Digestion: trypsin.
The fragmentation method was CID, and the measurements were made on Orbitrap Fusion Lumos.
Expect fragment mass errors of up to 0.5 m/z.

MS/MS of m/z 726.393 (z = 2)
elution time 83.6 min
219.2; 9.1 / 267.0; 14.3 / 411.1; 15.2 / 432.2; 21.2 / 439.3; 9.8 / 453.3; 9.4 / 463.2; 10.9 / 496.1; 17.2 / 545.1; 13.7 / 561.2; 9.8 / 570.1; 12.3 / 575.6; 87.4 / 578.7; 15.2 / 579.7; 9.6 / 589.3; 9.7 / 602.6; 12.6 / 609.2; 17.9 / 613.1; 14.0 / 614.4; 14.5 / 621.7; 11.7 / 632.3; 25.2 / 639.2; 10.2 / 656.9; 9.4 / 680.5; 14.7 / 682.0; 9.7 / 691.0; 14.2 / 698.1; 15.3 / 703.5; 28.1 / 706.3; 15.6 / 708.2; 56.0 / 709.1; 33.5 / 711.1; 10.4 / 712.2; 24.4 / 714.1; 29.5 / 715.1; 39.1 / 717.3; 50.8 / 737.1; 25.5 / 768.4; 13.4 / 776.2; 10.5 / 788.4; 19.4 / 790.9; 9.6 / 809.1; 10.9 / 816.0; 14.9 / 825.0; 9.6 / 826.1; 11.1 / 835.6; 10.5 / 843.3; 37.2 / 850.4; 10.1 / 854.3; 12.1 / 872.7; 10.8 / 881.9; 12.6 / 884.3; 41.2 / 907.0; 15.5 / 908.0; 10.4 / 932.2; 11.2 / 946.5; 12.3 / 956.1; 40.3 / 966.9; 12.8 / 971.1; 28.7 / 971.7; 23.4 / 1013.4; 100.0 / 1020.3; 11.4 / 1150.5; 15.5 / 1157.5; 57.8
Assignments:
mz,ion
432.2,y3
545.1,y4
715.1,y6
843.3,y7
956.1,y8
1013.4,y9
1150.5,y10
575.6,y10(2+)
632.3,y11(2+)
496.1,b5
609.2,b6
737.1,b7
1020.3,b10
776.2,b8-18
411.1,a4
717.3,precursor-18(2+)
Plausible peptides:
- GMLHGIQGLLQER, probability 0.99
Monoisotopic mass: 1450.7715 Da | Share of listed intensity explained: 40% | Bond coverage: 8 of 12 | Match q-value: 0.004 | Precursor neutral mass: 1450.771 Da | Stretches of unproven order: G1-M2, G8-L9, Q11-R13